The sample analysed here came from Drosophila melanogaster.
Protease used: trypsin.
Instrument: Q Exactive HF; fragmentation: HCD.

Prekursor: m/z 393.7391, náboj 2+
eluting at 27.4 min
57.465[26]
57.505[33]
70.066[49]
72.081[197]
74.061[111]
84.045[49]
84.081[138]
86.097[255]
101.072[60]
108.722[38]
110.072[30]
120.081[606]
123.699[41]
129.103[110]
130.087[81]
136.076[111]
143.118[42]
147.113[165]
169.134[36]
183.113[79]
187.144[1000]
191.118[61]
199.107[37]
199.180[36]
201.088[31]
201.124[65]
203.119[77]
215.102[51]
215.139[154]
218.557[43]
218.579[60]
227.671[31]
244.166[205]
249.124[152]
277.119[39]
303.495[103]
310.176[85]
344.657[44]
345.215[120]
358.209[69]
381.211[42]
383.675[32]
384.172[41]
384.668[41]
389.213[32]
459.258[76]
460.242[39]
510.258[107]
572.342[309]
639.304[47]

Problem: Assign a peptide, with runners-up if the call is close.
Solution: TIITNPK
Confidence in the match: almost certain

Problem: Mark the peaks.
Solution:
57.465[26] none
57.505[33] none
70.066[49] P immonium
72.081[197] none
74.061[111] a1+
84.045[49] none
84.081[138] K-NH3 immonium
86.097[255] L/I immonium
101.072[60] none
108.722[38] none
110.072[30] none
120.081[606] none
123.699[41] none
129.103[110] y1-H2O+
130.087[81] y1-NH3+
136.076[111] none
143.118[42] none
147.113[165] y1+
169.134[36] none
183.113[79] none
187.144[1000] a2+
191.118[61] none
199.107[37] none
199.180[36] none
201.088[31] none
201.124[65] none
203.119[77] none
215.102[51] none
215.139[154] b2+
218.557[43] none
218.579[60] none
227.671[31] none
244.166[205] y2+
249.124[152] none
277.119[39] none
303.495[103] none
310.176[85] none
344.657[44] none
345.215[120] none
358.209[69] y3+
381.211[42] none
383.675[32] none
384.172[41] none
384.668[41] none
389.213[32] none
459.258[76] y4+
460.242[39] none
510.258[107] none
572.342[309] y5+
639.304[47] none

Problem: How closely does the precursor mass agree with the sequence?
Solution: By calculation the m/z is 393.7396, which means an error of -1.3 ppm.

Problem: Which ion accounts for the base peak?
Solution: Identity of m/z 187.144: a2+ - the first 2 residues (TI), charge 1+, minus CO.